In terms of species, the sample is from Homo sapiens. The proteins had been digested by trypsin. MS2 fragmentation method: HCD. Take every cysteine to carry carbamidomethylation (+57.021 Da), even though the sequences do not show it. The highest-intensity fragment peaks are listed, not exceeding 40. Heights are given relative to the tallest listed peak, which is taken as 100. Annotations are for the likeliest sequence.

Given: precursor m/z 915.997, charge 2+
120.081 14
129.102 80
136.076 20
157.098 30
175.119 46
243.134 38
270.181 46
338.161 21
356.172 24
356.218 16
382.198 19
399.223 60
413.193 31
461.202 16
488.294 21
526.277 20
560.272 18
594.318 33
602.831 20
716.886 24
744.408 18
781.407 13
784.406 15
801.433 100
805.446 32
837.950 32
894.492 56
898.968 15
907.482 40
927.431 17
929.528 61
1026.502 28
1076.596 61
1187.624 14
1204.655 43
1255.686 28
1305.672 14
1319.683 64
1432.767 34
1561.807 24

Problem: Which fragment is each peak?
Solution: y1 175.119; y4 488.294; y6 744.408; y7 801.433; y8 929.528; y9 1076.596; y10 1204.655; y10(2+) 602.831; y11 1319.683; y12 1432.767; y12(2+) 716.886; y13 1561.807; y13(2+) 781.407; y14(2+) 837.950; b1 157.098; b2 270.181; b3 399.223; y7-NH3 784.406; y10-NH3 1187.624; y10-NH3(2+) 594.318; a1 129.102; precursor-NH3(2+) 907.482; LE internal 243.134; LEL internal 356.218; imm. F 120.081

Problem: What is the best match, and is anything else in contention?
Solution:
- (carb)-ILELDQFKGQQGQKR, probability 99%

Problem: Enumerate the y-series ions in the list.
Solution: y1, y4, y6, y7, y8, y9, y10, y11, y12, y13 and y14.

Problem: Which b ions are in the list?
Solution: b1, b2 and b3.